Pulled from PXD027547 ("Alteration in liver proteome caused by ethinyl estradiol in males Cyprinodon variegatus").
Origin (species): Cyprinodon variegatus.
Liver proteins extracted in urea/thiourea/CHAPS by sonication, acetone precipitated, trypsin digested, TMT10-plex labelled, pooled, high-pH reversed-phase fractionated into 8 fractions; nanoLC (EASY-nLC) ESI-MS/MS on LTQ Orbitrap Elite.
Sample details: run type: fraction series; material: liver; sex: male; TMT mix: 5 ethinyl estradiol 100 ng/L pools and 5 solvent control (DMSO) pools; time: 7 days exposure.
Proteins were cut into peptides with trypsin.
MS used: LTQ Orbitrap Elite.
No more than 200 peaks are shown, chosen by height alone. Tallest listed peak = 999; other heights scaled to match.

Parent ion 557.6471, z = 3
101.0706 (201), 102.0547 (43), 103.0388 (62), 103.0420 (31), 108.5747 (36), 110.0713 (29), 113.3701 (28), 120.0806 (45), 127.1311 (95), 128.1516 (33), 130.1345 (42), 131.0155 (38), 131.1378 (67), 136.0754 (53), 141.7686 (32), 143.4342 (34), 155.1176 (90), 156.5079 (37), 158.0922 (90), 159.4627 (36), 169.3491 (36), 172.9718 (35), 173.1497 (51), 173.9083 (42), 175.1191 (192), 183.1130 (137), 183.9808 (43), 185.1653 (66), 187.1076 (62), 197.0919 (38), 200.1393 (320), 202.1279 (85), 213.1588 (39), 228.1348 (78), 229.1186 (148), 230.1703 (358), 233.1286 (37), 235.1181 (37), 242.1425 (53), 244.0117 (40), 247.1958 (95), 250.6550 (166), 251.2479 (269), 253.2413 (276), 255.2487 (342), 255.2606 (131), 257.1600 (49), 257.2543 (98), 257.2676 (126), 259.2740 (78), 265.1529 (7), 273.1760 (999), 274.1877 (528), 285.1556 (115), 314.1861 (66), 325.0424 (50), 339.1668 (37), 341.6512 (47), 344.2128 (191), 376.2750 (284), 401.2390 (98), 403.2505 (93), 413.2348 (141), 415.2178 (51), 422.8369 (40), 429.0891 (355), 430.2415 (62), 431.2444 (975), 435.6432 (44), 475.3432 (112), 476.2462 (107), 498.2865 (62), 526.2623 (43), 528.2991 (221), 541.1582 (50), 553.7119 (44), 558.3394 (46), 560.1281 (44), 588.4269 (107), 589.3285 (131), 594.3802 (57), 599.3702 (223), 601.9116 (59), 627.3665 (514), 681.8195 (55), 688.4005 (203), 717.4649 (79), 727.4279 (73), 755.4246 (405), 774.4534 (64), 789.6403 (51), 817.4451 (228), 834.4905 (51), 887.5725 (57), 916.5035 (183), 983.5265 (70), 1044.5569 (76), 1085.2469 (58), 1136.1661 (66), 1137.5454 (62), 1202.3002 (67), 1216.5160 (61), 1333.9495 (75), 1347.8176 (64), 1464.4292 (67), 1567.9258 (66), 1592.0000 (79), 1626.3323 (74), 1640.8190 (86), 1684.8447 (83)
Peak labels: {"175.1191": "y(1)", "274.1877": "y(2)", "476.2462": "y(4)", "589.3285": "y(5)", "688.4005": "y(6)", "817.4451": "y(7)", "916.5035": "y(8)", "1044.5569": "y(9)", "344.2128": "b(1)", "431.2444": "b(2)", "528.2991": "b(3)", "627.3665": "b(4)", "755.4246": "b(5)", "983.5265": "b(7)", "158.0922": "y(1)-NH3", "257.1600": "y(2)-NH3", "413.2348": "b(2)-H2O", "403.2505": "a(2)", "599.3702": "a(4)", "727.4279": "a(5)", "415.2178": "internal VLSD", "101.0706": "imm. Q", "102.0547": "imm. E", "230.1703": "whole tag", "127.1311": "tag reporter", "130.1345": "tag reporter", "131.1378": "tag reporter"}
Ranking:
1) [TMT6plex]-NSPVQVEVLSDVR (prob. 99%)
Neutral mass: 1669.919 Da | Stretches of unproven order: S10-D11